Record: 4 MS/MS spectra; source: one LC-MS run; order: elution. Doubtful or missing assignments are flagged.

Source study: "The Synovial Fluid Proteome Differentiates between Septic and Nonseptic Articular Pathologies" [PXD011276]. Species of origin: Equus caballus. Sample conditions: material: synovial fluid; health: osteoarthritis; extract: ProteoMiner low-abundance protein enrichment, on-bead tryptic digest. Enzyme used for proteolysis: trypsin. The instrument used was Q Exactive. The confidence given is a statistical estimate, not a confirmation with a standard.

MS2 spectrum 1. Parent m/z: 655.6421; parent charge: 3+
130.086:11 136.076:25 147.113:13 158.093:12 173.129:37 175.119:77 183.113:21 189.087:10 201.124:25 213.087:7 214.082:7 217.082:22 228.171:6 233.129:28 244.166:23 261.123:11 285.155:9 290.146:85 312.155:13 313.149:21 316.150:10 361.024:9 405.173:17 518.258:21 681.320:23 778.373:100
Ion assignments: -
Assignment: no confident match
Precursor neutral mass: 1963.904 Da

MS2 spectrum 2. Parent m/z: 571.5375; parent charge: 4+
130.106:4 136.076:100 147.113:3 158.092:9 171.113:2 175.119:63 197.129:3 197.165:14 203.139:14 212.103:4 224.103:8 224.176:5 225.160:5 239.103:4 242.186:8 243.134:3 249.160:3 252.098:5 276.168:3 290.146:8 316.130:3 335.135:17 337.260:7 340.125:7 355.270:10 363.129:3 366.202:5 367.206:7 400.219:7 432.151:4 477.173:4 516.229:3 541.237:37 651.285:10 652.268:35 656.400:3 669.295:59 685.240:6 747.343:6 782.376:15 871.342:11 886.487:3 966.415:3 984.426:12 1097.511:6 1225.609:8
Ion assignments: -
Assignment: no peptide assigned
Precursor neutral mass: 2282.121 Da

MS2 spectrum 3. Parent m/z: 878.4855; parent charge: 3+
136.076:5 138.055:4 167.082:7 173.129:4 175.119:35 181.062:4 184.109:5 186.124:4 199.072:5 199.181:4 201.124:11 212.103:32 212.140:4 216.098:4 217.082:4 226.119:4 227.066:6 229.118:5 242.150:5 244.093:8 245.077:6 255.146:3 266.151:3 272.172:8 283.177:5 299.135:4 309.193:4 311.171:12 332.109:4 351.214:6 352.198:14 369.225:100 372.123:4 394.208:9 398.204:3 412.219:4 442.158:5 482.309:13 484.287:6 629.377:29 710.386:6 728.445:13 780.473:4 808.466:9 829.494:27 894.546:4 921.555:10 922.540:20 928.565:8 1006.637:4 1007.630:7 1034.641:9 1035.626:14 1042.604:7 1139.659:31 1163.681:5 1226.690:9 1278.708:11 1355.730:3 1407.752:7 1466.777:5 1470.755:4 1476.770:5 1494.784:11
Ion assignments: -
Assignment: none found
Precursor neutral mass: 2632.435 Da
Seems to contain ions of: VEVRPQVLIQDESPNVTVFIPPR, charge 3, m/z 878.15; its peaks: y(1) 175.119, b(2) 229.118, y(2) 272.172, y(3) 369.225, y(4) 482.309, b(4) 484.287, y(5) 629.377, y(6) 728.445, b(7) 808.466, y(7) 829.494, b(8) 921.555, y(8) 928.565, b(9) 1034.641, y(9) 1042.604, y(10) 1139.659, y(11) 1226.690, y(12) 1355.730, y(13) 1470.755

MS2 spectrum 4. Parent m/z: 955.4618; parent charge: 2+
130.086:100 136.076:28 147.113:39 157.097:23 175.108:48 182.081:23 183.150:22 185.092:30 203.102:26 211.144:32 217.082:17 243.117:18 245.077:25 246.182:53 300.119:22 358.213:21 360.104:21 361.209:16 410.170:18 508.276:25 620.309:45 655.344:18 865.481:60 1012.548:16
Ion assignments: -
Assignment: unassigned
Precursor neutral mass: 1908.909 Da